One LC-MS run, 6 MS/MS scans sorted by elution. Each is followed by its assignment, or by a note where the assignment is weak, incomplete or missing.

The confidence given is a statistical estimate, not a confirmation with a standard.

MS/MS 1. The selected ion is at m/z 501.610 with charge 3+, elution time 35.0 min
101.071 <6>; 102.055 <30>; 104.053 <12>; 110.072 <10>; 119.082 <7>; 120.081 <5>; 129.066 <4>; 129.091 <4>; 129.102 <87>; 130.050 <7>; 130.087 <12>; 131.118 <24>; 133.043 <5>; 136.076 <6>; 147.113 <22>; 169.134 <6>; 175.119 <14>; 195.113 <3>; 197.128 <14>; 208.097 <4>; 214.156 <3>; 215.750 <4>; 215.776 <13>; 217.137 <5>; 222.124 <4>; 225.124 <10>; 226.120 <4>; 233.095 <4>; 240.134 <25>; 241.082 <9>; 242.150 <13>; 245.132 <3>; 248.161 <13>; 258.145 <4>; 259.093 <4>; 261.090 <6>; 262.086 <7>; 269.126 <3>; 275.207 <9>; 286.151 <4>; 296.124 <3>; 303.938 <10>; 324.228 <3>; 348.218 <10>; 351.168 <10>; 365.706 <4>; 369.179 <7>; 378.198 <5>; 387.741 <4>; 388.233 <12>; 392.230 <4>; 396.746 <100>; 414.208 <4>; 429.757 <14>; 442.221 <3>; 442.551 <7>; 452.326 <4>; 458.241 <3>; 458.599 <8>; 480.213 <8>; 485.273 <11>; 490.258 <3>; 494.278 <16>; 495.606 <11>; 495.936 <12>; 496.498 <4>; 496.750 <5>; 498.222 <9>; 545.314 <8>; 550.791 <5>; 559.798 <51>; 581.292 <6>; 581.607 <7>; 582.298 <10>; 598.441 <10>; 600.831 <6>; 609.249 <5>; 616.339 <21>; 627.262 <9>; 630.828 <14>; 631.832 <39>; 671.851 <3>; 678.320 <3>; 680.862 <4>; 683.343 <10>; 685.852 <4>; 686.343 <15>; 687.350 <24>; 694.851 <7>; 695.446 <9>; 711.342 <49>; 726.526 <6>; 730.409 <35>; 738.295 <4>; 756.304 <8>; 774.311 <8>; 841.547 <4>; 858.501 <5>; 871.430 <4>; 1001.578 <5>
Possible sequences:
1. ERQPAEPPGPLRR - confident, 99%
Neutral mass: 1501.808 Da
Ion assignments: 175.119 y1+ | 348.218 y6++ | 396.746 y7++ | 545.314 y10++ | 458.599 y12+++ | 286.151 b2+ | 414.208 b3+ | 582.298 b5+ | 711.342 b6+ | 388.233 y7-NH3++ | 600.831 y11-NH3++ | 269.126 b2-NH3+ | 102.055 a1+ | 683.343 a6+ | 495.606 p-H2O+++ | 495.936 p-NH3+++ | 101.071 immonium Q

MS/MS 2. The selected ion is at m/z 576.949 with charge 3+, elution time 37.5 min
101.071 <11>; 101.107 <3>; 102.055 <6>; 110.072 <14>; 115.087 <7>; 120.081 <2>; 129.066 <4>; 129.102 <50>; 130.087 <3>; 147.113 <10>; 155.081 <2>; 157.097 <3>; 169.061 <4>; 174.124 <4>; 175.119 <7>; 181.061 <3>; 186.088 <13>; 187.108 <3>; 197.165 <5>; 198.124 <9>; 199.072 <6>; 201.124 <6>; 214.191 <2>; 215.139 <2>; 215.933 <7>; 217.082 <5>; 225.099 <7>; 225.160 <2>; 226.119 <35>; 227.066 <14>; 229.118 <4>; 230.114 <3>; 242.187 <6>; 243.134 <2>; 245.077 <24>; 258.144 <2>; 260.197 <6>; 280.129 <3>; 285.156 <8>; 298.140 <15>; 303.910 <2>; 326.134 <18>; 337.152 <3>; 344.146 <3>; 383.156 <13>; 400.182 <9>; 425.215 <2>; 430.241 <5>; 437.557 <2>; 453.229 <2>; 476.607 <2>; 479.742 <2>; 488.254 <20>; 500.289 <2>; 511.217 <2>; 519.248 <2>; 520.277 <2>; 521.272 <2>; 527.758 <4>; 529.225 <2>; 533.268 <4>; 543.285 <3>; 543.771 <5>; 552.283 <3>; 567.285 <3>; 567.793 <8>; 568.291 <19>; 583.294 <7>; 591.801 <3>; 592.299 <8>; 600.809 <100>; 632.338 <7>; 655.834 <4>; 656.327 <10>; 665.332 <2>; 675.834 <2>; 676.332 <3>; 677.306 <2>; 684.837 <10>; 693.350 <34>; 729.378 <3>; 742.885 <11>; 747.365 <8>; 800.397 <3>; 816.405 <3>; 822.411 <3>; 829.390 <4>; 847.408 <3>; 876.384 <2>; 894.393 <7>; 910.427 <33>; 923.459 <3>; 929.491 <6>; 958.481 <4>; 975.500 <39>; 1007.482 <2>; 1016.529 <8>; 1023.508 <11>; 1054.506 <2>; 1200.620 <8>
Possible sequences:
1. EDVGQPQPGRENFQK - confident, 99%
Neutral mass: 1727.825 Da
Ion assignments: 147.113 y1+ | 975.500 y8+ | 488.254 y8++ | 552.283 y9++ | 1200.620 y10+ | 600.809 y10++ | 693.350 y12++ | 742.885 y13++ | 800.397 y14++ | 245.077 b2+ | 344.146 b3+ | 529.225 b5+ | 129.102 y1-H2O+ | 130.087 y1-NH3+ | 258.144 y2-NH3+ | 958.481 y8-NH3+ | 479.742 y8-NH3++ | 543.771 y9-NH3++ | 591.801 y10-H2O++ | 592.299 y10-NH3++ | 655.834 y11-H2O++ | 656.327 y11-NH3++ | 684.837 y12-NH3++ | 227.066 b2-H2O+ | 326.134 b3-H2O+ | 383.156 b4-H2O+ | 511.217 b5-H2O+ | 102.055 a1+ | 217.082 a2+ | 155.081 internal PG | 157.097 internal VG | 186.088 internal GQ | 198.124 internal QP-CO | 226.119 internal QP | 285.156 internal VGQ | 400.182 internal DVGQ | 665.332 internal PQPGRE | 101.071 immonium Q | 101.107 immonium K | 120.081 immonium F
Probably co-isolated: HSLSPEQDIK [z=2] - 225.099 b2+ | 260.197 y2+ | 425.215 b4+ | 729.378 y6+ | 816.405 y7+ | 894.393 b8+ | 929.491 y8+ | 1007.482 b9+ | 1016.529 y9+

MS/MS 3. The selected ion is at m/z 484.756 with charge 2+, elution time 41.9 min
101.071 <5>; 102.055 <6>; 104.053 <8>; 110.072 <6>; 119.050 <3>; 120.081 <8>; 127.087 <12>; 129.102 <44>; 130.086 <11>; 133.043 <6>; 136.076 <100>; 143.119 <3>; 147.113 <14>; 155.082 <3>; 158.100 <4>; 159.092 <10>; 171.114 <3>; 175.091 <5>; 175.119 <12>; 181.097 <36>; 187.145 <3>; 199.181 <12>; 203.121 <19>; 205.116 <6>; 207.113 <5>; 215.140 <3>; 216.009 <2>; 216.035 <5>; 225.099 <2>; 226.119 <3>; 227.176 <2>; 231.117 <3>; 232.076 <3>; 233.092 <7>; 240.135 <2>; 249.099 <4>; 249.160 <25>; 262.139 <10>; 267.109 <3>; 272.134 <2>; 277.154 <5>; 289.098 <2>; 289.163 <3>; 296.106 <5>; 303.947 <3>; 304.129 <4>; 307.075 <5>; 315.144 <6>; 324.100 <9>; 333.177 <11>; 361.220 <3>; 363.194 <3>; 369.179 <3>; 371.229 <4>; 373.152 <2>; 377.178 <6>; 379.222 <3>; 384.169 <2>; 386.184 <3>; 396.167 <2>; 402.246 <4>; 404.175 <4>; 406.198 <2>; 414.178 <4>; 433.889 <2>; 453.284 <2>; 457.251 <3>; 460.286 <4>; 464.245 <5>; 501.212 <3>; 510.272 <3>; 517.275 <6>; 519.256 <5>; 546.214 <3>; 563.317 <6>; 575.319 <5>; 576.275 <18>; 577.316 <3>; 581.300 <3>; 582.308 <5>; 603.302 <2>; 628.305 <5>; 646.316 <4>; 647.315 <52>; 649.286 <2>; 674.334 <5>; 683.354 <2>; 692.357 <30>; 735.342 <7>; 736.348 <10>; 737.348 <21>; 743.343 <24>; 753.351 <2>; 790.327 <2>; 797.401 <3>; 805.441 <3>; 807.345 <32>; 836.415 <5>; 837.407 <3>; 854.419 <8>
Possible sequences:
1. YIEVTSTR - confident, 99%
Neutral mass: 967.497 Da
Ion assignments: 175.119 y1+ | 363.194 y3+ | 464.245 y4+ | 563.317 y5+ | 692.357 y6+ | 805.441 y7+ | 277.154 b2+ | 406.198 b3+ | 249.160 a2+ | 102.055 immonium E | 136.076 immonium Y
Probably co-isolated: YC[+57.0215]AGWADK [z=2] - 147.113 y1+ | 262.139 y2+ | 324.100 b2+ | 333.177 y3+ | 519.256 y4+ | 576.275 y5+ | 647.315 y6+ | 807.345 y7+

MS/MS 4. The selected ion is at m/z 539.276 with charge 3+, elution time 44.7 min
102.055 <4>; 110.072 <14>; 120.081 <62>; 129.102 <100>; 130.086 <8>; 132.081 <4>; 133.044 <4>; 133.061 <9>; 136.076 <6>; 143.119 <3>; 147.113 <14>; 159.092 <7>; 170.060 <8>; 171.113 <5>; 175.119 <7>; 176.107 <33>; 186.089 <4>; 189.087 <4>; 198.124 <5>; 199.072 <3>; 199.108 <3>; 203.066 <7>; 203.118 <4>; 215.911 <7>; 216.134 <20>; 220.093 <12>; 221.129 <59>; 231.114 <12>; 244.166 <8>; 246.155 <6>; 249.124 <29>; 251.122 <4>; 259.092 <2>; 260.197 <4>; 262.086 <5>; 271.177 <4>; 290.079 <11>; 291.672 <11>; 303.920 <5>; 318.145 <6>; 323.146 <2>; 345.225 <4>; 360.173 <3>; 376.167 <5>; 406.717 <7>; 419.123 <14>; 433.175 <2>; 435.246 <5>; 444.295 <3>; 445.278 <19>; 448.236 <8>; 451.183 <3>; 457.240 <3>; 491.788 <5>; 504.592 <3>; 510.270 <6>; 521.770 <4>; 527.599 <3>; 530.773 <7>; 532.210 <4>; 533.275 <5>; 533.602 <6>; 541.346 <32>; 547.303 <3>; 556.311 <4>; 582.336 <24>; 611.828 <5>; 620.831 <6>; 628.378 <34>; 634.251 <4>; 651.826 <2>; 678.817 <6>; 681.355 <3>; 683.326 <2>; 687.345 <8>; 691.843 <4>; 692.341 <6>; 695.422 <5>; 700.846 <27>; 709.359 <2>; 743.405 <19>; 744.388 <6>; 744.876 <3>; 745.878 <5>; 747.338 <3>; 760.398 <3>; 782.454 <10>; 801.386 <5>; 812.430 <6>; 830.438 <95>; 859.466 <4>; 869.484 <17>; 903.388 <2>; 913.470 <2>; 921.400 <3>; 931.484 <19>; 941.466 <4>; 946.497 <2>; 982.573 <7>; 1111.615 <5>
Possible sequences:
1. SKC[+57.0215]EELSSLHGQLK - confident, 99%
Neutral mass: 1614.806 Da
Ion assignments: 147.113 y1+ | 260.197 y2+ | 445.278 y4+ | 582.336 y5+ | 291.672 y5++ | 695.422 y6+ | 782.454 y7+ | 869.484 y8+ | 435.246 y8++ | 982.573 y9+ | 491.788 y9++ | 1111.615 y10+ | 556.311 y10++ | 620.831 y11++ | 700.846 y12++ | 216.134 b2+ | 376.167 b3+ | 634.251 b5+ | 747.338 b6+ | 921.400 b8+ | 678.817 b12++ | 129.102 y1-H2O+ | 130.086 y1-NH3+ | 547.303 y10-H2O++ | 611.828 y11-H2O++ | 691.843 y12-H2O++ | 692.341 y12-NH3++ | 198.124 b2-H2O+ | 199.108 b2-NH3+ | 903.388 b8-H2O+ | 533.275 p-H2O+++ | 533.602 p-NH3+++ | 323.146 internal HGQ | 419.123 internal C[+57.0215]EE | 532.210 internal C[+57.0215]EEL | 102.055 immonium E | 110.072 immonium H | 133.044 immonium C(cam)
Probably co-isolated: FTSDSPVVAR [z=2] - 175.119 y1+ | 246.155 y2+ | 249.124 b2+ | 345.225 y3+ | 444.295 y4+ | 451.183 b4+ | 541.346 y5+ | 628.378 y6+ | 743.405 y7+ | 830.438 y8+ | 931.484 y9+

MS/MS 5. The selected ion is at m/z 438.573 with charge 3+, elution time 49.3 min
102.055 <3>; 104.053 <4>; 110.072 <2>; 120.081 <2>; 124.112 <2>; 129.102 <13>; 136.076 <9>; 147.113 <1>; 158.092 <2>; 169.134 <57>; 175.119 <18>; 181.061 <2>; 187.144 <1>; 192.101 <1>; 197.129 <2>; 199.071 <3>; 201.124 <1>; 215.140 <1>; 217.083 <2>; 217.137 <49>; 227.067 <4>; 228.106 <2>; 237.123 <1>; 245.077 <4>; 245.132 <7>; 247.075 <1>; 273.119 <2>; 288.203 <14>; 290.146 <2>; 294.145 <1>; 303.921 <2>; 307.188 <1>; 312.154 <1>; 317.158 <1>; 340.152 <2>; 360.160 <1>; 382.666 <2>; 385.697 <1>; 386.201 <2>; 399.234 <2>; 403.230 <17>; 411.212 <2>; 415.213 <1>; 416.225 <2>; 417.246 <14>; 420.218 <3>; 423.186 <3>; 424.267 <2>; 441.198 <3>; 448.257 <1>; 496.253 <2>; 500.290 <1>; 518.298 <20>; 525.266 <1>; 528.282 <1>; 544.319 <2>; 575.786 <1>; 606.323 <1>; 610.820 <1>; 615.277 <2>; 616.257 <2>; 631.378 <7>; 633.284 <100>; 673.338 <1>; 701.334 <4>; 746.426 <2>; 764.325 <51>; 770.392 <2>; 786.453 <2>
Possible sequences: no reliable match
Neutral mass: 1312.697 Da

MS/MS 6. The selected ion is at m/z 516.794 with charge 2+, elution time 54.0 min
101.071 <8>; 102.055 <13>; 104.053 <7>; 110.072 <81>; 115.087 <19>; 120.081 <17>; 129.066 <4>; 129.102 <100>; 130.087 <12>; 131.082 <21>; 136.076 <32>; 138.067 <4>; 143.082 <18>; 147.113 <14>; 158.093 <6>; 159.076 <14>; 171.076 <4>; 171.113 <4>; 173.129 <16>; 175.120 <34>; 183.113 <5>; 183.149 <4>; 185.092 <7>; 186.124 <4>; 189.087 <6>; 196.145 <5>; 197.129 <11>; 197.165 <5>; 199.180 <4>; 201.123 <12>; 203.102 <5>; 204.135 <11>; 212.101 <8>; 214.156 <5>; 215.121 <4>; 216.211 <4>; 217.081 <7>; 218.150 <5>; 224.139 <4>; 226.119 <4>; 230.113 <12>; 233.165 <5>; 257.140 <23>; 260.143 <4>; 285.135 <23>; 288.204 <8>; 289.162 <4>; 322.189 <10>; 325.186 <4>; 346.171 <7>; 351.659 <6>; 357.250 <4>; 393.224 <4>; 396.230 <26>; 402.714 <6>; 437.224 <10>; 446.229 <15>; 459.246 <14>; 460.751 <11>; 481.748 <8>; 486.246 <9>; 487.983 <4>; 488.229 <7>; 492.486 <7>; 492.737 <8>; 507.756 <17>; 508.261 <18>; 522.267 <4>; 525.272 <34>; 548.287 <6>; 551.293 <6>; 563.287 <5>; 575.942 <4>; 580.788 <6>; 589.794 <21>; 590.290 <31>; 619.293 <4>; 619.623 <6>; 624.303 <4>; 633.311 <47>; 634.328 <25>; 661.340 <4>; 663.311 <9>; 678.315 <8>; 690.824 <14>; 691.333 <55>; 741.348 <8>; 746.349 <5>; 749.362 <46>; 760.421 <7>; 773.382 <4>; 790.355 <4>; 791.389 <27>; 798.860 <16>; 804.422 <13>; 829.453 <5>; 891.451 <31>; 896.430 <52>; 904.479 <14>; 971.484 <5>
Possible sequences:
1. KLIDEMVGK - probable, 90%
Neutral mass: 1031.573 Da
Ion assignments: 147.113 y1+ | 204.135 y2+ | 563.287 y5+ | 678.315 y6+ | 791.389 y7+ | 904.479 y8+ | 829.453 b7+ | 129.102 y1-H2O+ | 130.087 y1-NH3+ | 186.124 y2-H2O+ | 773.382 y7-H2O+ | 102.055 immonium E | 104.053 immonium M
Probably co-isolated: AASLTMHFR [z=2] - 143.082 b2+ | 175.120 y1+ | 230.113 b3+ | 322.189 y2+ | 459.246 y3+ | 590.290 y4+ | 691.333 y5+ | 804.422 y6+ | 891.451 y7+

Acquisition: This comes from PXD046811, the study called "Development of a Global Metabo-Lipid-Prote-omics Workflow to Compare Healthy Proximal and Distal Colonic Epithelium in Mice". Organism of origin: Mus musculus. The proteins were cleaved with trypsin. The fragmentation method was HCD, and the measurements were made on Q Exactive HF-X.